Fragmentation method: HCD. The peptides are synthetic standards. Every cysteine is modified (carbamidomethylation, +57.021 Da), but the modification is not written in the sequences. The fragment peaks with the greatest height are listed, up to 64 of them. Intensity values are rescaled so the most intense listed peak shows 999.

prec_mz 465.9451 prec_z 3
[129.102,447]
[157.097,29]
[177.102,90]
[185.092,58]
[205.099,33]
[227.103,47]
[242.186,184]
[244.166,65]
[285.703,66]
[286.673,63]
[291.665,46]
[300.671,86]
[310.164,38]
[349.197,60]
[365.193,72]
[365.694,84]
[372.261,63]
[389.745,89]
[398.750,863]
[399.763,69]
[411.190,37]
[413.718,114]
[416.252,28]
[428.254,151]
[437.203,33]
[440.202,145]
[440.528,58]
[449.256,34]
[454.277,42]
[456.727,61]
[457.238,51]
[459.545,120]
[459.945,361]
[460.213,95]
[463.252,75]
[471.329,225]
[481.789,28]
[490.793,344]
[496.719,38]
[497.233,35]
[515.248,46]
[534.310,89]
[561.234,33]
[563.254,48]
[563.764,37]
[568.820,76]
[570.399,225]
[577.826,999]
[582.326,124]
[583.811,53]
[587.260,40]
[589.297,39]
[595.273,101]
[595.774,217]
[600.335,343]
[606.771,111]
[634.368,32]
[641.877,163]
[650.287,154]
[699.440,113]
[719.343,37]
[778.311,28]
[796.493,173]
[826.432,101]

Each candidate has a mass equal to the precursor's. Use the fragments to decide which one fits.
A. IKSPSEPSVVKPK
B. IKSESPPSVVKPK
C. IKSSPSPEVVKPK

C - IKSSPSPEVVKPK.

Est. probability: 99%
Fragment assignments:
ion	m/z
y1-H2O	129.10
internal SP-CO	157.10
internal SP	185.09
internal PE	227.10
b2	242.19
y2	244.17
y5^2+	285.70
b6-H2O^2+	291.67
b6^2+	300.67
b7^2+	349.20
y3	372.26
y7-H2O^2+	389.75
y7^2+	398.75
internal PSPE	411.19
b8^2+	413.72
b4	416.25
y12^3+	428.25
prec-H2O^3+	459.95
b9^2+	463.25
y4	471.33
y9-H2O^2+	481.79
y9^2+	490.79
y10^2+	534.31
y11-H2O^2+	568.82
y5	570.40
y11^2+	577.83
b6-H2O	582.33
b6	600.34
y12^2+	641.88
y6	699.44
y7	796.49
b8	826.43